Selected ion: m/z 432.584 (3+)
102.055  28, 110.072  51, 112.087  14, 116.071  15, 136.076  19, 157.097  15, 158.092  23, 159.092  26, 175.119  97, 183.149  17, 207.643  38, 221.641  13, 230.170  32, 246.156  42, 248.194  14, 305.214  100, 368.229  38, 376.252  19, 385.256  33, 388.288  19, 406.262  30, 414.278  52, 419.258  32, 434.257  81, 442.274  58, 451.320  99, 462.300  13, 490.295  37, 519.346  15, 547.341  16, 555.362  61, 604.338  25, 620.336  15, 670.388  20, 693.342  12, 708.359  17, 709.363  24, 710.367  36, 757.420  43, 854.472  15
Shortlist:
1. (+304.21)-HPSDGIPLR	99%
Calculated mass: 1294.7318 Da
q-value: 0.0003
Neutral mass: 1294.730 Da
Residues whose order the peaks leave open: G5-I6, P7-L8
Peak identities:
- 110.07: H immonium
- 112.09: R-NH3 immonium
- 158.09: y1-NH3
- 175.12: y1
- 221.64: b1^2
- 305.21: cleaved tag
- 368.23: y3-NH3
- 385.26: y3
- 414.28: a1
- 442.27: b1
- 555.36: y5
- 670.39: y6
- 757.42: y7
- 854.47: y8

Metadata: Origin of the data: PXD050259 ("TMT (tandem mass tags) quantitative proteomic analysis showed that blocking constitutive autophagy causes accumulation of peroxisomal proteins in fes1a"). Species of origin: Arabidopsis thaliana. Digested with trypsin. Mass spectrometer: Q Exactive HF. Fragmentation method: HCD.